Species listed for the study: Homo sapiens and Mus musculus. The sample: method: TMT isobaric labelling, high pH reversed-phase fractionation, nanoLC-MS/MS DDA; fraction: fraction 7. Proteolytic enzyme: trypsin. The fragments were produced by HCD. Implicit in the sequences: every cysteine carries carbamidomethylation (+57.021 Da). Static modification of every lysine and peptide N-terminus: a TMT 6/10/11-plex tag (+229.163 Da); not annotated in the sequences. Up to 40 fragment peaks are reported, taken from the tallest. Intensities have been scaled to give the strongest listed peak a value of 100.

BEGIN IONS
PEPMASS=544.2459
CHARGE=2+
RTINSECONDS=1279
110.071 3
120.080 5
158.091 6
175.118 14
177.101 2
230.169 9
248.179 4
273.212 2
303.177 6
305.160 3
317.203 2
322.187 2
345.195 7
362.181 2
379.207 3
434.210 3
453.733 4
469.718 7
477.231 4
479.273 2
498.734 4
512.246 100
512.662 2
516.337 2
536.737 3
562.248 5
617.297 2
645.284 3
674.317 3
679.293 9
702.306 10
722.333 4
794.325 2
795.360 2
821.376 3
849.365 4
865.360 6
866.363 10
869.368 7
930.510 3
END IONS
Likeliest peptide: DCGM(ox)GFR, 99%
Chemical formula: C41[13C]4H71N12[15N]O14S2 | Monoisotopic mass: 1086.4789 Da | Precursor mass error: -1.6 ppm | Matched intensity: 67% | Cleavages seen: 5 of 6 | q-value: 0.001 | Protein: Midkine (Mdk, P12025) | Residues: 48-54 | Measured neutral mass: 1086.477 Da | Order not shown by the fragments: C2-G3
Labelled peaks:
| m/z | ion |
|---|---|
| 120.080 | imm(F) |
| 158.091 | y1-NH3 |
| 175.118 | y1 |
| 230.169 | tag ion |
| 305.160 | y2-NH3 |
| 317.203 | a1 |
| 322.187 | y2 |
| 345.195 | b1 |
| 362.181 | y3-NH3 |
| 379.207 | y3 |
| 477.231 | a2 |
| 512.246 | parent-CH4SO^2+ |
| 562.248 | b3 |
| 645.284 | b4-CH4SO |
| 679.293 | y6-CH4SO |
| 702.306 | b5-CH4SO |